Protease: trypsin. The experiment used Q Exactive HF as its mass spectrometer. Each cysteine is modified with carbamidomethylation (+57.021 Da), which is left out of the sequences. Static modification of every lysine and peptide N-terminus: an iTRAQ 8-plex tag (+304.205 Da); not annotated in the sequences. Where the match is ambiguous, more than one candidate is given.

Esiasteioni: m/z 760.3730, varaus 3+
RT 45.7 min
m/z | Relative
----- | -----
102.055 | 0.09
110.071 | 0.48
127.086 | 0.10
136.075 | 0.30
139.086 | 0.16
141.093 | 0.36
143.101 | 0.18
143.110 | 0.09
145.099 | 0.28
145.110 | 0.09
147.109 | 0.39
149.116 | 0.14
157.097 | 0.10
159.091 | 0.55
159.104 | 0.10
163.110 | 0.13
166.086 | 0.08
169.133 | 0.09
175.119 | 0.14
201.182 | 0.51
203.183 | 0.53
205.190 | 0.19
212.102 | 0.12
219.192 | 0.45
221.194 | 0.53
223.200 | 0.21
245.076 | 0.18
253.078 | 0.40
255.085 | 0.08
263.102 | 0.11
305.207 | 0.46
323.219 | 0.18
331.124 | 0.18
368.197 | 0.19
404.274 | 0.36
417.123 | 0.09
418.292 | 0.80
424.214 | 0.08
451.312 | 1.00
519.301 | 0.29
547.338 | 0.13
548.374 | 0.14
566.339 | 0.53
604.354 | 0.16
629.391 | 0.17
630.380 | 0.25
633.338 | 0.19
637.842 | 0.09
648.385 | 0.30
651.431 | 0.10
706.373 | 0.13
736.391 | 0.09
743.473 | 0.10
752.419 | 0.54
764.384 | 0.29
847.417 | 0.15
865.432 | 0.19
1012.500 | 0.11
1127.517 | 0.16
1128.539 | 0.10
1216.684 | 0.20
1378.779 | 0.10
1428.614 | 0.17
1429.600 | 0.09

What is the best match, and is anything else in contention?
  VDGGMTFDEGDVWDK - 99%

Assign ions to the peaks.
102.06 is imm. E; 159.09 is imm. W; 305.21 is whole tag; 368.20 is y3-NH3^2; 404.27 is b1; 417.12 is int(DEGD); 451.31 is y1; 519.30 is b2; 566.34 is y2; 633.34 is b4; 736.39 is a5; 752.42 is y3; 764.38 is b5; 847.42 is b6-H2O; 865.43 is b6; 1012.50 is b7; 1127.52 is b8; 1428.61 is b11

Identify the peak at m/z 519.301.
That's b2 at m/z 519.301, in other words the first 2 residues (VD), charge 1+.

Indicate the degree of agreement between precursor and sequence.
That is an error of -2.9 ppm, since the calculated m/z is 760.3752.